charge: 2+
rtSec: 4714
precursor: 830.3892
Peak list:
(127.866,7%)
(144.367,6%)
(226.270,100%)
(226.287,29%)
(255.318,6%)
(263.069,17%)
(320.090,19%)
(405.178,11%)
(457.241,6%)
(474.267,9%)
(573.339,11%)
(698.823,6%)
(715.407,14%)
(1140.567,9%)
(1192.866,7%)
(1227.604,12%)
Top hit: M(ox)DGLSYDFAAVQAQK [0.99]
Formula: C72H110N18O25S; Precursor error: +1.7 ppm; Explained intensity: 40%; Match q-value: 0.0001
Fragment annotation: {"y4": 474.27, "y5": 573.34, "y7": 715.41, "y10": 1140.57, "y11": 1227.60, "b2": 263.07, "b3": 320.09, "y4-NH3": 457.24, "int DFAA": 405.18}

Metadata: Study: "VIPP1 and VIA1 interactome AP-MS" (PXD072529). Organisms in this study: Synechocystis sp. PCC 6803 and Chlamydomonas reinhardtii. Conditions of this sample: extract: co-immunoprecipitation eluate, in-gel trypsin digest. Enzyme used for proteolysis: trypsin. Fragmentation used: HCD.